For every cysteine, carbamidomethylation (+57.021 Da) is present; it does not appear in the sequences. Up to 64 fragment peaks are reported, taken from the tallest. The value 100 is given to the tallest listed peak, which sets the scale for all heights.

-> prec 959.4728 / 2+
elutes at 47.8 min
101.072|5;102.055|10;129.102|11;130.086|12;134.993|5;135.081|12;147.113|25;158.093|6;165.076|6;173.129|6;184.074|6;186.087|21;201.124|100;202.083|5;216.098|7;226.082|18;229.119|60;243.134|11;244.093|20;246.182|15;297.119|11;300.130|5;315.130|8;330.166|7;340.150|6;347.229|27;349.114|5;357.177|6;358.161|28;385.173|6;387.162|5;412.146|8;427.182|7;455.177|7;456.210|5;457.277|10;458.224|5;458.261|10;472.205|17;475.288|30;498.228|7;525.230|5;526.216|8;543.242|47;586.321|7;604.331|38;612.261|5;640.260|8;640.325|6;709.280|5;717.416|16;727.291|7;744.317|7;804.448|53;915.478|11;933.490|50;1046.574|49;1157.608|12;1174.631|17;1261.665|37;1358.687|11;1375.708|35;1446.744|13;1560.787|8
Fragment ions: 101.072: imm Q | 102.055: imm E | 129.102: y1-H2O | 130.086: y1-NH3 | 147.113: y1 | 158.093: internal NA-CO | 184.074: internal NS-H2O | 186.087: internal NA | 201.124: a2 | 202.083: internal NS | 216.098: internal SQ | 226.082: internal EN-H2O | 229.119: b2 | 243.134: internal LE | 244.093: internal EN | 246.182: y2 | 297.119: internal ENA-H2O | 300.130: internal NAN | 315.130: internal ENA | 330.166: a3 | 340.150: b3-H2O | 347.229: y3 | 357.177: internal LEN | 358.161: b3 | 387.162: internal NANS | 455.177: b4-NH3 | 457.277: y4-H2O | 458.224: internal SQLE | 458.261: y4-NH3 | 472.205: b4 | 475.288: y4 | 525.230: b5-H2O | 526.216: b5-NH3 | 543.242: b5 | 586.321: y5-H2O | 604.331: y5 | 640.260: b6-NH3 | 717.416: y6 | 727.291: b7-NH3 | 744.317: b7 | 804.448: y7 | 915.478: y8-H2O | 933.490: y8 | 1046.574: y9 | 1157.608: y10-NH3 | 1174.631: y10 | 1261.665: y11 | 1358.687: y12-NH3 | 1375.708: y12 | 1446.744: y13 | 1560.787: y14
Top candidate: DLENANSQLESLEQTVK
Estimated confidence: 99%
Other candidates: nothing close
Mods: none
Formula: C79H132N22O33
Calculated mass: 1916.9327 Da
Explained intensity: 92%
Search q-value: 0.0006

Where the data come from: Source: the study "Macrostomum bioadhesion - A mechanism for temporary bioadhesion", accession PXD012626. This one is from Macrostomum lignano. Recorded for this sample: strain: DV1. Enzymatic digestion was performed using trypsin. Measured on Q Exactive (HCD).